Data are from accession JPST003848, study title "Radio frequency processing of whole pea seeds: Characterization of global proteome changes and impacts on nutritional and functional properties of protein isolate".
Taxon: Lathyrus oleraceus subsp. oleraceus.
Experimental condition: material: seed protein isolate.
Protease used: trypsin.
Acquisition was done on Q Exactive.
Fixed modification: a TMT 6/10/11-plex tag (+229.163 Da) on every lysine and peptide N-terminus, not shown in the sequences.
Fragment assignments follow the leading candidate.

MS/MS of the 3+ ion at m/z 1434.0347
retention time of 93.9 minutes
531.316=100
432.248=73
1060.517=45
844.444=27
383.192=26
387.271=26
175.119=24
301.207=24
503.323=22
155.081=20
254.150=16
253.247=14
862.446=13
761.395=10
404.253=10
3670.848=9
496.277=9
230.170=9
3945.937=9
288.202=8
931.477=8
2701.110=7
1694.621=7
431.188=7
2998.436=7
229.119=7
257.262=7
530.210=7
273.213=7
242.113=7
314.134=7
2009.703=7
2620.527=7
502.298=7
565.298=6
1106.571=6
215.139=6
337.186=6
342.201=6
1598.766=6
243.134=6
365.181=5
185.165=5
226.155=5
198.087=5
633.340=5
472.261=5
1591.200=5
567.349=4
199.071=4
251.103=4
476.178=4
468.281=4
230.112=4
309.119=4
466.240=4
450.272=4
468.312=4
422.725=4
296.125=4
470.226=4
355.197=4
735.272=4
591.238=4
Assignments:
155.081	internal-PG
175.119	y1
215.139	internal-LT
229.119	internal-VE
230.112	internal-TQ
230.170	cleaved tag
242.113	internal-SPG
243.134	internal-EI
251.103	internal-SY
254.150	internal-PGV
273.213	a1
288.202	y2
296.125	internal-PTD-H2O
301.207	b1
314.134	internal-PTD
342.201	internal-VEL
355.197	internal-ISPG
383.192	internal-PGVE
387.271	y3
404.253	a2
422.725	y7-H2O++
432.248	b2
476.178	internal-TQMD
496.277	internal-PGVEL
502.298	y4
503.323	a3
530.210	internal-PTDSE
531.316	b3
633.340	y5
761.395	y6
844.444	b6
862.446	y7
931.477	b7
1060.517	b8
1106.571	y9
2998.436	y27
Peptide call: AMVPTDSEIENTNISPGVELVESSSSYQMLTQMDVLR (prob. 90%)
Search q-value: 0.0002; Residues whose order the peaks leave open: P4-D6, I9-E10, N11-Q28, M29-L30